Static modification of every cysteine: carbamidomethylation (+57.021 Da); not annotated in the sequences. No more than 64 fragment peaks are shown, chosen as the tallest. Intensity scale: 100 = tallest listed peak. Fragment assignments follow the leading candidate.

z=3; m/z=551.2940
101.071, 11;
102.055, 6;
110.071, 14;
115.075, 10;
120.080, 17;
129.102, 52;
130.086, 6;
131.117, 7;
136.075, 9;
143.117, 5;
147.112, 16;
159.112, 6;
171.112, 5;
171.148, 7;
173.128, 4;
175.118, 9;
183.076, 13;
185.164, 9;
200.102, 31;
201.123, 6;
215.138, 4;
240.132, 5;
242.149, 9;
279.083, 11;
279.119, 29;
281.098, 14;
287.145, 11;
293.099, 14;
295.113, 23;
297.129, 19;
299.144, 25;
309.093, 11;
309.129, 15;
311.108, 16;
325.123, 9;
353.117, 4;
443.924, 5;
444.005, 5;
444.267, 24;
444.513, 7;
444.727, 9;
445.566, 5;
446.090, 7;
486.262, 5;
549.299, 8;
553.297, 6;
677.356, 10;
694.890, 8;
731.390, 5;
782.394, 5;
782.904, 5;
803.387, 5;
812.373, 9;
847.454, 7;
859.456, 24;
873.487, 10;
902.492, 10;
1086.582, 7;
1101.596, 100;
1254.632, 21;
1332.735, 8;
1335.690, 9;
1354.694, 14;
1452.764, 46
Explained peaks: y1-H2O+ (129.102) | y14+ (1452.764) | b2+ (200.102) | y12+ (1254.632) | y1+ (147.112) | b2-NH3+ (183.076) | imm. Q (101.071) | y13++ (677.356) | y13-H2O+ (1335.690) | y8+ (812.373) | y1-NH3+ (130.086) | y15-NH3++ (782.394)
Call: AQVVSNLKGISM[Oxidation]SSSK
Assignment confidence: 0.90
Modified residues: oxidation on M12 | Elemental formula: C68H122N20O25S | Calculated monoisotopic mass: 1650.8611 Da | Measured neutral mass: 1650.860 Da | Residues the ladder does not order: A1-Q2, S5-K8, G9-S15

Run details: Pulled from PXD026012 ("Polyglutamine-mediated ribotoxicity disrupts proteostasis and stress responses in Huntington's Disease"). The study's record names Homo sapiens and Mus musculus. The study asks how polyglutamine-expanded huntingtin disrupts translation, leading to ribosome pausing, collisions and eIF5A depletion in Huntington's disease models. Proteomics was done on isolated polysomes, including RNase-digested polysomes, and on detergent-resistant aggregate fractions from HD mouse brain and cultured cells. The sample: method: HCD, Orbitrap MS/MS peak list (MaxQuant). The peptides come from proteins digested with trypsin. Multiply charged fragments may be listed at their singly charged m/z, since the data were charge-deconvoluted.